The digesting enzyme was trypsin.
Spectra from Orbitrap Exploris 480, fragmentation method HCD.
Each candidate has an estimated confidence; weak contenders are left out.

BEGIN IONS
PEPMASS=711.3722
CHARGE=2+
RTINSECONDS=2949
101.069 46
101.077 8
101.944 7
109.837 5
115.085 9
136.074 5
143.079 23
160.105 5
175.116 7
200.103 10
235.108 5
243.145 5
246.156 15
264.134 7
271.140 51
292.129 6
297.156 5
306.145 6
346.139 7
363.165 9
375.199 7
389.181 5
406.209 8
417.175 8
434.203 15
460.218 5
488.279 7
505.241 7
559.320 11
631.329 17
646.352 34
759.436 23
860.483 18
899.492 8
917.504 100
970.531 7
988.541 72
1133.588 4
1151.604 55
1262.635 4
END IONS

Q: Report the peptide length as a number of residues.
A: Residue count: 14.

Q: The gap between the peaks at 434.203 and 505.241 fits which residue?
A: The interval measures 71.038 and matches alanine (A), residue mass 71.037.

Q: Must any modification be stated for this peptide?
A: No, there is none to report.

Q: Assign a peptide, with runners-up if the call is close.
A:
- AAQYAGTLSAIEAR	0.99

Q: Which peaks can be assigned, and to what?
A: y9 917.50, y10 988.54, y11 1151.60, b3 271.14, Q immonium 101.07, y6 646.35, b2 143.08, y7 759.44, y8 860.48, y12-H2O^2 631.33, y2 246.16, b4 434.20, y5 559.32, internal AQ 200.10, a2 115.09, internal AQY 363.17, y9-H2O 899.49, b4-NH3 417.18, a4 406.21, internal QY-CO 264.13, y3 375.20, y10-H2O 970.53, b5 505.24, y4 488.28, y1 175.12, internal QY 292.13, Y immonium 136.07, internal YA 235.11, a3 243.15, y11-H2O 1133.59, y12-NH3 1262.64

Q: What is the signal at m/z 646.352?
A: The peak at m/z 646.352 is y6: the last 6 residues (SAIEAR), charge 1+.